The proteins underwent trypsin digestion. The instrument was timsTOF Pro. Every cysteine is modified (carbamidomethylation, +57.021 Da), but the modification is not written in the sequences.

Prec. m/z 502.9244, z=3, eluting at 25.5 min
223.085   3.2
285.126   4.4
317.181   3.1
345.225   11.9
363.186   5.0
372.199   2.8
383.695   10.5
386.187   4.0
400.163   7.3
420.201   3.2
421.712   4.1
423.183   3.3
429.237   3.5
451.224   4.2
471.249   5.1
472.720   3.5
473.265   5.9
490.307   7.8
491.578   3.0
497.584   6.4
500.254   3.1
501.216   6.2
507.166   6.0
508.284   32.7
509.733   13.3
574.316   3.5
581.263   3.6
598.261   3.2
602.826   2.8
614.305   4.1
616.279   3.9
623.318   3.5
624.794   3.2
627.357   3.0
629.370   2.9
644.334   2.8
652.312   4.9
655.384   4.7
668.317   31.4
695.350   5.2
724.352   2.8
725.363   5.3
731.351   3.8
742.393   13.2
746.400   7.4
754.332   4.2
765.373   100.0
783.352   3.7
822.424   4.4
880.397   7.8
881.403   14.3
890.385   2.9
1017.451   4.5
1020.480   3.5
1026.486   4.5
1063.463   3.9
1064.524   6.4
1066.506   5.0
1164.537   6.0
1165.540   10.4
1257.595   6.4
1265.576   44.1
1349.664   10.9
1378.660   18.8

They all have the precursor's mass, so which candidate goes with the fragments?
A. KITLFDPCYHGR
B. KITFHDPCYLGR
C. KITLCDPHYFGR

Candidate B.

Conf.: 99%
Explained peaks: 345.225 y(3), 508.284 y(4), 668.317 y(5), 765.373 y(6), 880.397 y(7), 1017.451 y(8), 1164.537 y(9), 1265.576 y(10), 1378.660 y(11), 490.307 b(4), 627.357 b(5), 742.393 b(6), 725.363 b(6)-NH3, 363.186 b(6)-NH3 2+, 822.424 b(7)-NH3, 1257.595 b(10)-H2O, 400.163 int(FHD)